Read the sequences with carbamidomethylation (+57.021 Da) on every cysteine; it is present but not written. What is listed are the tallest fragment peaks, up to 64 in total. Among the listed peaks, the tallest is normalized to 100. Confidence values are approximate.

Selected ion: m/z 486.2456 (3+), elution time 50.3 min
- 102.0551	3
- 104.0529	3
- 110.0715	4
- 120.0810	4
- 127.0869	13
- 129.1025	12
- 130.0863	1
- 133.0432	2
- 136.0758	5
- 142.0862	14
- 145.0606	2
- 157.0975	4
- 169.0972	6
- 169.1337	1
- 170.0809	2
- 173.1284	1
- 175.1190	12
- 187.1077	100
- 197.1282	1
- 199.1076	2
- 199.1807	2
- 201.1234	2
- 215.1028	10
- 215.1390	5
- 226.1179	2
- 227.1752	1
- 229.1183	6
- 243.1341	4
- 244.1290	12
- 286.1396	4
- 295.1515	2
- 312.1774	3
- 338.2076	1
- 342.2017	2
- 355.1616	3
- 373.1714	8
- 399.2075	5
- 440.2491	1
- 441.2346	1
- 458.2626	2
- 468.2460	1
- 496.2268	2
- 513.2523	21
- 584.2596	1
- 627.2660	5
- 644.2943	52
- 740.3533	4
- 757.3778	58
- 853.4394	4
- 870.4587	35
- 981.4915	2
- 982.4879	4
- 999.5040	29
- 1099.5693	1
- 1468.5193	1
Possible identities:
1) DVSGVELLMNSHR | high, 99%
Formula: C60H101N19O21S
Monoisotopic mass: 1455.7140 Da
Precursor mass error: +0.7 ppm
Intensity explained: 86%
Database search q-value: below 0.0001
Protein match: Spectrin beta chain (A0A3Q0KNV9)
Residues: 1952-1964
Taxon: Schistosoma mansoni
Residues the ladder does not order: D1-V2, S3-V5
Annotated peaks: 175.1190 y1, 312.1774 y2, 399.2075 y3, 513.2523 y4, 644.2943 y5, 757.3778 y6, 870.4587 y7, 999.5040 y8, 215.1028 b2, 295.1515 y2-NH3, 496.2268 y4-NH3, 627.2660 y5-NH3, 740.3533 y6-NH3, 853.4394 y7-NH3, 981.4915 y8-H2O, 187.1077 a2, 129.1025 int. GV-CO, 145.0606 int. SG, 157.0975 int. GV, 199.1807 int. LL-CO, 201.1234 int. VE-CO, 215.1390 int. EL-CO, 226.1179 int. VSG-H2O, 227.1752 int. LL, 229.1183 int. VE, 243.1341 int. EL, 244.1290 int. VSG, 286.1396 int. GVE, 342.2017 int. VEL, 373.1714 int. SGVE, 102.0551 imm E, 104.0529 imm M, 110.0715 imm H

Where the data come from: Derived from Schistosoma mansoni. Sample details: material: esophageal fragment; time: adult, 45 days after mouse infection. The proteins were cleaved with trypsin.